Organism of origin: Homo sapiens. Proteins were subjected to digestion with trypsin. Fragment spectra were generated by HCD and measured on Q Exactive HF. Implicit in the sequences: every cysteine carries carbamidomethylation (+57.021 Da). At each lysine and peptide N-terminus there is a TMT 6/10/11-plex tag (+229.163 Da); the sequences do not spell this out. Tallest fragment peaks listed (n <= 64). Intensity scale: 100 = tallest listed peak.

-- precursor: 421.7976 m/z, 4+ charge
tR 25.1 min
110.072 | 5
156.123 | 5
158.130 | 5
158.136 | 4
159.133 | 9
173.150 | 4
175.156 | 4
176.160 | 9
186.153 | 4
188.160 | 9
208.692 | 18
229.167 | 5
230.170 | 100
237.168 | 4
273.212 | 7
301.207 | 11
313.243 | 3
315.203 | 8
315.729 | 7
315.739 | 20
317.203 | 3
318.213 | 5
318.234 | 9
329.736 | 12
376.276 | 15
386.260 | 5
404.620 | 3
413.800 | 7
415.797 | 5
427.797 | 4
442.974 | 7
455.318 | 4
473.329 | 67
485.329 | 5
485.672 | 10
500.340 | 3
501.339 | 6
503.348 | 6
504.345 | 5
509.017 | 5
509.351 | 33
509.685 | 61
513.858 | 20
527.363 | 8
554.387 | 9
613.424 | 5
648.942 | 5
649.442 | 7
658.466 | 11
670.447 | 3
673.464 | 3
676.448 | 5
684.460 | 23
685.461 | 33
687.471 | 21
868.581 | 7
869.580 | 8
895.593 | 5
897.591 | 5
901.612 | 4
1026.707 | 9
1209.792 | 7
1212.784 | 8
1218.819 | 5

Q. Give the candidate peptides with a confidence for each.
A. AKPVKPK (confidence 0.99)

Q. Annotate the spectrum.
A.
| m/z | ion |
|---|---|
| 230.170 | whole tag |
| 237.168 | y2++ |
| 273.212 | a1 |
| 301.207 | b1 |
| 329.736 | b2++ |
| 376.276 | y1 |
| 404.620 | b5+++ |
| 415.797 | y3++ |
| 427.797 | b4++ |
| 455.318 | y2-H2O |
| 473.329 | y2 |
| 513.858 | y5++ |
| 554.387 | internal-KPV |
| 658.466 | b2 |
| 1026.707 | y5 |